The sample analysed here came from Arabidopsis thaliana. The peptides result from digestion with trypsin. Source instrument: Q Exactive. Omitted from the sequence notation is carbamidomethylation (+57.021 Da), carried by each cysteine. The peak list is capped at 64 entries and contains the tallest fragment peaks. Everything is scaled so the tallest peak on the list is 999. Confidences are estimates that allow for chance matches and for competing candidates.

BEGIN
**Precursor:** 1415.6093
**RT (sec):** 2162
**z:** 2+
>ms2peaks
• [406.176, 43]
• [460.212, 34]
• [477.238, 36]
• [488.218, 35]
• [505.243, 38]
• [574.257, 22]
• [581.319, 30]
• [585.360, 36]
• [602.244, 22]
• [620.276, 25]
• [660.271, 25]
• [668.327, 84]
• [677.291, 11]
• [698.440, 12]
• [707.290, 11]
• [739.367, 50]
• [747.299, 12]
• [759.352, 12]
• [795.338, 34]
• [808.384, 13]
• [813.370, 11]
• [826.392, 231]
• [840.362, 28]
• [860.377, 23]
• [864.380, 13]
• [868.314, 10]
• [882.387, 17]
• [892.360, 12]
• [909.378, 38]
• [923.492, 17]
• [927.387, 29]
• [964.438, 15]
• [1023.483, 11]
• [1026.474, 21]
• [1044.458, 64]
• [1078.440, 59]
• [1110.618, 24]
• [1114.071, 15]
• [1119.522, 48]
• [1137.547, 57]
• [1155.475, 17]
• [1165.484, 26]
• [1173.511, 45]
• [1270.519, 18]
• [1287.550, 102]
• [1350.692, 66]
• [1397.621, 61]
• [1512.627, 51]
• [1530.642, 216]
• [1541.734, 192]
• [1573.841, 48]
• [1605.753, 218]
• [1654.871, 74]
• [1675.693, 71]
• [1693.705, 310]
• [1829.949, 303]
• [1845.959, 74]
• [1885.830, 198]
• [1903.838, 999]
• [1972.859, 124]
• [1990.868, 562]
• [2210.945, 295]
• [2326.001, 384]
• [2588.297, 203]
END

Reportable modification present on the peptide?
Yes. To report: dioxidation on W17.

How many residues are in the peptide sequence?
25 residues.

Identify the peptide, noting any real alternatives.
YGANVDGYSPIYNENEW[Dioxidation]SASGDVYK (fairly high)

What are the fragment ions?
y16 1903.838; y17 1990.868; y20 2326.001; y14 1693.705; y19 2210.945; y8 826.392; y13 1530.642; y16-18 1885.830; y17-18 1972.859; y11 1287.550; y6 668.327; y14-18 1675.693; y9 1044.458; b13-17 1397.621; y13-18 1512.627; y7 739.367; b11-18 1119.522; y10 1173.511; b4 406.176; b9-18 909.378; b5 505.243; b5-17 488.218; b9 927.387; b8 840.362; b7-17 660.271; b6 620.276; y11-17 1270.519; y8-18 808.384; b7 677.291

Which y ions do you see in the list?
y6, y7, y8, y9, y10, y11, y13, y14, y16, y17, y19 and y20.

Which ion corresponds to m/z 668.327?
The signal at m/z 668.327 corresponds to y6, namely the last 6 residues (SGDVYK), charge 1+.

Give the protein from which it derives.
Photosystem II 10 kDa polypeptide, chloroplastic (PSBR, P27202), residues 84 to 108.

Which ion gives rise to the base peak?
mz=1903.838; ion=y16; description=the last 16 residues (PIYNENEWSASGDVYK), charge 1+